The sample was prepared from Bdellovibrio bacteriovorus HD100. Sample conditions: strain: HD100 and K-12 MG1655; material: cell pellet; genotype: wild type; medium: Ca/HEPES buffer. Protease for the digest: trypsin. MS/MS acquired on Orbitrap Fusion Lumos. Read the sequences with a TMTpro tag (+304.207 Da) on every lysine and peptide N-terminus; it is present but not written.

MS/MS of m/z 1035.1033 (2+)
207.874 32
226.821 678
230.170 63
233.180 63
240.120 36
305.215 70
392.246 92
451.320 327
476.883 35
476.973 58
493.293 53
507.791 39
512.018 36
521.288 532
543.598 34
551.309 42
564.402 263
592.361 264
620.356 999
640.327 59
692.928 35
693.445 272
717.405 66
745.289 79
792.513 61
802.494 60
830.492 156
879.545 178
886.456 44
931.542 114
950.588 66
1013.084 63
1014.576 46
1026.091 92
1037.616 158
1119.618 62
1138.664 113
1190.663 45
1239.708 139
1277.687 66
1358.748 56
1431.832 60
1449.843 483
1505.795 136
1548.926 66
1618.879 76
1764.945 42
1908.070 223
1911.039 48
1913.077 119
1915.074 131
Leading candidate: SEVPLTTSASVEIK
Estimated probability: 0.99
Also possible: nothing close
PTMs: only the fixed ones | Molecular formula: C79[13C]14H159N17[15N]4O30 | Monoisotopic mass: 2068.1913 Da | Precursor error: +0.4 ppm | Observed mass: 2068.192 Da | Order not shown by the fragments: none
Fragment matches:
207.874 32 n/a
226.821 678 n/a
230.170 63 n/a
233.180 63 n/a
240.120 36 n/a
305.215 70 whole tag
392.246 92 b1
451.320 327 y1
476.883 35 n/a
476.973 58 n/a
493.293 53 a2
507.791 39 n/a
512.018 36 n/a
521.288 532 b2
543.598 34 n/a
551.309 42 n/a
564.402 263 y2
592.361 264 a3
620.356 999 b3
640.327 59 n/a
692.928 35 n/a
693.445 272 y3
717.405 66 b4
745.289 79 n/a
792.513 61 y4
802.494 60 a5
830.492 156 b5
879.545 178 y5
886.456 44 n/a
931.542 114 b6
950.588 66 y6
1013.084 63 n/a
1014.576 46 b7-H2O
1026.091 92 prec-H2O++
1037.616 158 y7
1119.618 62 b8
1138.664 113 y8
1190.663 45 b9
1239.708 139 y9
1277.687 66 b10
1358.748 56 b11-H2O
1431.832 60 y11-H2O
1449.843 483 y11
1505.795 136 b12
1548.926 66 y12
1618.879 76 b13
1764.945 42 n/a
1908.070 223 n/a
1911.039 48 n/a
1913.077 119 n/a
1915.074 131 n/a